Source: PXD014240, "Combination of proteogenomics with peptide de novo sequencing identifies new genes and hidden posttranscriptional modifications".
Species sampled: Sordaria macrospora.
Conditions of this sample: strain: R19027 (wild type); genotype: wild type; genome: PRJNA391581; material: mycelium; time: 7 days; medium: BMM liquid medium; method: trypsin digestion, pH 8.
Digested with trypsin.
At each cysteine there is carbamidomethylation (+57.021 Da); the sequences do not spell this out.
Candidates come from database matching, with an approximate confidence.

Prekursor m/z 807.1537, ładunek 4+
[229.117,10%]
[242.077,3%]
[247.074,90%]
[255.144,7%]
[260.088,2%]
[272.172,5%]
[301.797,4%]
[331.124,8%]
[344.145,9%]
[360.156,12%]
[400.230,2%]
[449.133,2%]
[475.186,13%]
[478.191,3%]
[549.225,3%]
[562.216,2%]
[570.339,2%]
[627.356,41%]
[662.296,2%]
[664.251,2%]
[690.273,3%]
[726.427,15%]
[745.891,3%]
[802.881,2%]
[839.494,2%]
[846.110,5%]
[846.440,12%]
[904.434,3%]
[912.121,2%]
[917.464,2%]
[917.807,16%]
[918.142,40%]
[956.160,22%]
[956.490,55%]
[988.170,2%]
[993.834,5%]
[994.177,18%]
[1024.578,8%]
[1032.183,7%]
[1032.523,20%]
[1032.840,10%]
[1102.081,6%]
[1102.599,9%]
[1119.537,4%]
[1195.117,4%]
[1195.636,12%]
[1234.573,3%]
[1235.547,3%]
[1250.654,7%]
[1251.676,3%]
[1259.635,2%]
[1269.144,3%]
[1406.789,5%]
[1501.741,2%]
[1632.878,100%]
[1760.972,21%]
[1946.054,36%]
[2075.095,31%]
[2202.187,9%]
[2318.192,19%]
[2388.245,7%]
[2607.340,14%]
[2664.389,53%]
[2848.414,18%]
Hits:
* MDIDSGAFADKEGQKPERPEGQLVGGLQPR 99%
Modifications: none
Chemical formula: C137H221N41O47S
Calculated monoisotopic mass: 3224.5884 Da
Share of listed intensity explained: 86%
Cleavages seen: 22 of 29
Protein: RNA helicase (SMACR_04342, A0A8S9A3V3)
Protein's organism: Sordaria macrospora
Fragment matches:
* 272.172 = y2+
* 400.230 = y3+
* 570.339 = y5+
* 627.356 = y6+
* 726.427 = y7+
* 839.494 = y8+
* 1024.578 = y10+
* 1406.789 = y13+
* 1632.878 = y15+
* 1760.972 = y16+
* 1946.054 = y18+
* 2075.095 = y19+
* 1102.081 = y20++
* 2318.192 = y21+
* 1195.117 = y22++
* 846.110 = y23+++
* 2607.340 = y24+
* 2664.389 = y25+
* 917.807 = y26+++
* 956.160 = y27+++
* 993.834 = y28+++
* 1032.183 = y29+++
* 247.074 = b2+
* 360.156 = b3+
* 475.186 = b4+
* 562.216 = b5+
* 690.273 = b7+
* 255.144 = y2-NH3+
* 2848.414 = y27-H2O+
* 229.117 = int. DI
* 242.077 = int. DSG-H2O
* 260.088 = int. DSG
* 331.124 = int. DSGA
* 344.145 = int. DID
* 846.440 = y23+++ 13C
* 918.142 = y26+++ 13C
* 956.490 = y27+++ 13C
* 1032.523 = y29+++ 13C